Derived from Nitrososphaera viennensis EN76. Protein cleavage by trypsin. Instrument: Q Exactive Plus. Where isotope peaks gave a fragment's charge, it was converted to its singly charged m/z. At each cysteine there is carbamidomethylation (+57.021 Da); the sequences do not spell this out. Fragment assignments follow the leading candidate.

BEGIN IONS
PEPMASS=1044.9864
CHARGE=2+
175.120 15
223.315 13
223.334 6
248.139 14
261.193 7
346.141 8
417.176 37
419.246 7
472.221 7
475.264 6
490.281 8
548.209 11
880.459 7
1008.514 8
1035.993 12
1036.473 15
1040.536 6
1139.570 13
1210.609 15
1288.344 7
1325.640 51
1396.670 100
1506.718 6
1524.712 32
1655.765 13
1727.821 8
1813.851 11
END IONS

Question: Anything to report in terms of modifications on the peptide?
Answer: No reportable modification.

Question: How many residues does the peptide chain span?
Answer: Number of residues: 18.

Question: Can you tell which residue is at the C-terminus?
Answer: It is arginine (R).

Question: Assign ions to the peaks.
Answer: 175.120 -> y1, 419.246 -> y3, 490.281 -> y4, 880.459 -> y7, 1008.514 -> y8, 1139.570 -> y9, 1210.609 -> y10, 1325.640 -> y11, 1396.670 -> y12, 1524.712 -> y13, 1655.765 -> y14, 1813.851 -> y16, 1506.718 -> y13-H2O, 346.141 -> b3-NH3, 417.176 -> b4-NH3, 548.209 -> b5-NH3, 248.139 -> a2, 1035.993 -> precursor-H2O²⁺, 1036.473 -> precursor-NH3²⁺

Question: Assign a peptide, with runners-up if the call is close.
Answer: QFSAMQADAMQNYLAMLR
Chance of being right: 0.99
Other possibilities: none

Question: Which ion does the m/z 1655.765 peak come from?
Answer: mz=1655.765; ion=y14; description=the last 14 residues (MQADAMQNYLAMLR), charge 1+